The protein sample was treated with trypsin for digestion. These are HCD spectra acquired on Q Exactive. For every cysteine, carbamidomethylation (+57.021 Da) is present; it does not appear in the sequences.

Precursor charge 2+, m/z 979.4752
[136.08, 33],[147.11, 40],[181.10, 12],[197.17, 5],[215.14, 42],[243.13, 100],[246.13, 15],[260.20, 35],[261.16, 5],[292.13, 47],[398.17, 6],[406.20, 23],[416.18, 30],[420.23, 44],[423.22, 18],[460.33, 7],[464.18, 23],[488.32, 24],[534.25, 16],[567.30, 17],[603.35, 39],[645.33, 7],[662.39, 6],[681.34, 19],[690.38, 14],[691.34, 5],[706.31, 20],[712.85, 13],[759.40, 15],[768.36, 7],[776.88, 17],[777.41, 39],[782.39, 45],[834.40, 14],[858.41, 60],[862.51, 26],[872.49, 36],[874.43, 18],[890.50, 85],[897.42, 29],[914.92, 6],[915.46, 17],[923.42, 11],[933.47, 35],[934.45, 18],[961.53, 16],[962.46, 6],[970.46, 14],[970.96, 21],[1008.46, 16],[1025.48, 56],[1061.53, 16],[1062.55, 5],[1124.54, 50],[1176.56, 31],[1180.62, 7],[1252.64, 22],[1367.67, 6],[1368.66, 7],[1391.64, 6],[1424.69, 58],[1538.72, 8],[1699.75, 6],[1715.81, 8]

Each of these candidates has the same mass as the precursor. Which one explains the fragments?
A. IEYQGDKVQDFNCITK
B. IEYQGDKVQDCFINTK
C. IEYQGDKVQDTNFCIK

C
A count of matched b and y ions gives 20 for A, 20 for B and 26 for C.

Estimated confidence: 99%
Peak assignments: 136.08: immonium Y; 147.11: y1; 215.14: a2; 243.13: b2; 260.20: y2; 292.13: internal YQ; 406.20: b3; 420.23: y3; 464.18: internal YQGD; 534.25: b4; 567.30: y4; 681.34: y5; 706.31: b6; 712.85: y12²⁺; 768.36: y13-NH3²⁺; 776.88: y13²⁺; 782.39: y6; 834.40: b7; 858.41: y14²⁺; 897.42: y7; 915.46: b8-H2O; 933.47: b8; 970.46: precursor-H2O²⁺; 970.96: precursor-NH3²⁺; 1008.46: y8-NH3; 1025.48: y8; 1061.53: b9; 1124.54: y9; 1176.56: b10; 1252.64: y10; 1367.67: y11; 1391.64: b12; 1424.69: y12; 1538.72: b13; 1715.81: y14